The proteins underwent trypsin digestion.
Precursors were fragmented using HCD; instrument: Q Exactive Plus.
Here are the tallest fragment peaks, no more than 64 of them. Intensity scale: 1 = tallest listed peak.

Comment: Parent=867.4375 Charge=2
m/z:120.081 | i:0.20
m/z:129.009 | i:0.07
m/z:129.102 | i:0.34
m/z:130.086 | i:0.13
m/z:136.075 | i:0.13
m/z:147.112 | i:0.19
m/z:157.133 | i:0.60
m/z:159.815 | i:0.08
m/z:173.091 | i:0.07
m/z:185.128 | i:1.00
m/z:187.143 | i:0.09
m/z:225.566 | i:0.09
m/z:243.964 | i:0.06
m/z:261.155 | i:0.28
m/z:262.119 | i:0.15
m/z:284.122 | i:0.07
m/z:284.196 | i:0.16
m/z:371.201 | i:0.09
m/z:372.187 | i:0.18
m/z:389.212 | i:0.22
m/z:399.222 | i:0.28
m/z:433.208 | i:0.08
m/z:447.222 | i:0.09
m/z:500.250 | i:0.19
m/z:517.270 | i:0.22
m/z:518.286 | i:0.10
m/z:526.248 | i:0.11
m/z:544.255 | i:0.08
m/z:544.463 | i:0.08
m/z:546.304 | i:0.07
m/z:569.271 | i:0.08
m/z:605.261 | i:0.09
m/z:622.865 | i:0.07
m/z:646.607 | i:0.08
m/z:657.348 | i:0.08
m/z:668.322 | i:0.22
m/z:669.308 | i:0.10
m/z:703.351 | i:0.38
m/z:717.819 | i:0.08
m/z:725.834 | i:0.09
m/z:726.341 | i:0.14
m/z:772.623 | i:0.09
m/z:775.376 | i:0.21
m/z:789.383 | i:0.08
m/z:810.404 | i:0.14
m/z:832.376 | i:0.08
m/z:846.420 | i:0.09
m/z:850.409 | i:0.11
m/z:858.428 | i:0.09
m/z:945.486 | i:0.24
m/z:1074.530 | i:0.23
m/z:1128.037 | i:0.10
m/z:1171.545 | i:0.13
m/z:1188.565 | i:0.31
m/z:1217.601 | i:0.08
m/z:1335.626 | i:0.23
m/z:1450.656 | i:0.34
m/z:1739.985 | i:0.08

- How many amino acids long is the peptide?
  It contains 13 residues.

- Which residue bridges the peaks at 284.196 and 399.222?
  The spacing comes out at 115.026. That corresponds to aspartate (D), residue mass 115.027.

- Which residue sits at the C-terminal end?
  K (lysine).

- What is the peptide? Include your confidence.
  1. ALVDFNEK[GG]WQQNK [firm, 99%]

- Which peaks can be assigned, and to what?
  120.081 immonium F, 129.102 y1-H2O+, 130.086 y1-NH3+, 147.112 y1+, 157.133 a2+, 185.128 b2+, 261.155 y2+, 262.119 int FN, 284.196 b3+, 371.201 y3-H2O+, 372.187 y3-NH3+, 389.212 y3+, 399.222 b4+, 500.250 y4-NH3+, 517.270 y4+, 668.322 y9++, 703.351 y5+, 725.834 y10++, 726.341 y10++ M+1, 775.376 y11++, 789.383 b7+, 858.428 prec-H2O++, 945.486 y6+, 1074.530 y7+, 1171.545 y8-NH3+, 1188.565 y8+, 1217.601 b9+, 1335.626 y9+, 1450.656 y10+

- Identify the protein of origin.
  ABC transporter G family member 19 (ABCG19, Q9M3D6), residues 349 to 361 (shared; other genes: 3).

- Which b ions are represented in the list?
  b2, b3, b4, b7 and b9.

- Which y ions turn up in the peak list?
  y1, y2, y3, y4, y5, y6, y7, y8, y9, y10 and y11.